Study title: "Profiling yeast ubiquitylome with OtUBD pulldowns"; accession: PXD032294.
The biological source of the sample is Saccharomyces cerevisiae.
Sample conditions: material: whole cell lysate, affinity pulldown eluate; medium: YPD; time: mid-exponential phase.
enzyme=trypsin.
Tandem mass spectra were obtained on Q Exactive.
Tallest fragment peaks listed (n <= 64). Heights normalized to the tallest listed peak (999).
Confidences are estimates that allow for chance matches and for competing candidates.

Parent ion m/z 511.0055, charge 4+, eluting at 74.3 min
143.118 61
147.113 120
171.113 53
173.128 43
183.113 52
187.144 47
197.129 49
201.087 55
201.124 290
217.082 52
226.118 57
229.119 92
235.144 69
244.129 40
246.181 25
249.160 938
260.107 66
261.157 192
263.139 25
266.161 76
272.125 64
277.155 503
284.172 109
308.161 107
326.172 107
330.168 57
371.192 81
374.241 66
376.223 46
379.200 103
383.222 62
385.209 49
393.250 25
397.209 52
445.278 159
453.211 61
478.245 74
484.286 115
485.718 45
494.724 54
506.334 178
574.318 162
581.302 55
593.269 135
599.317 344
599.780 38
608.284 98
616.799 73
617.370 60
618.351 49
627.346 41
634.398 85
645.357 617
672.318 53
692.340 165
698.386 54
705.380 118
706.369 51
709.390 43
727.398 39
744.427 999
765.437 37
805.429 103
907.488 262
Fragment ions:
m/z 147.113: y1
m/z 201.124: a2
m/z 229.119: b2
m/z 266.161: y2-H2O
m/z 284.172: y2
m/z 484.286: y4
m/z 485.718: b8-H2O++
m/z 494.724: b8++
m/z 581.302: y5-H2O
m/z 599.317: y5
m/z 599.780: b10-NH3++
m/z 608.284: b10++
m/z 672.318: b11++
m/z 698.386: y6
Rank 1: DLDKYDHTINQVDSLHK (0.99)
Chemical formula: C88H137N25O31 | Calculated mass: 2039.9912 Da | Error: +0.8 ppm | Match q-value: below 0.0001 | From protein: Protein SSO1 (SSO1, P32867) | Precursor neutral mass: 2039.993 Da | Order not shown by the fragments: D1-L2, D3-T8, I9-N10, S14-L15